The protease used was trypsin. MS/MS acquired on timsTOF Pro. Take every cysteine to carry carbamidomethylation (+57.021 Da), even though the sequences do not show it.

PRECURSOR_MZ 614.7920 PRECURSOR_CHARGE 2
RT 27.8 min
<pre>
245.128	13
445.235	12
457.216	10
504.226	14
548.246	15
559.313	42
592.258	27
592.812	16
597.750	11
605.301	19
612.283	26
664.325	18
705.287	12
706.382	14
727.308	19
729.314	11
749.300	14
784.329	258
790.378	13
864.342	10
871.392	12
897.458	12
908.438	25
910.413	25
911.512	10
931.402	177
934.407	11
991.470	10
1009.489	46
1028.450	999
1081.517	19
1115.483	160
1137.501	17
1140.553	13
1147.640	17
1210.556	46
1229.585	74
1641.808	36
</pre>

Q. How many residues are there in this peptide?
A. The peptide has 11 residues.

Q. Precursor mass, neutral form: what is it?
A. Neutral mass: 1227.569 Da; formula: (m/z − 1.00728) × 2.

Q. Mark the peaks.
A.
m/z 1028.450: y9+
m/z 784.329: y7+
m/z 931.402: y8+
m/z 1115.483: y10+
m/z 612.283: y5+
m/z 727.308: y6+
m/z 245.128: int(PF)

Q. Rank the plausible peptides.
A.
* LSPFGDTFGCK - 99%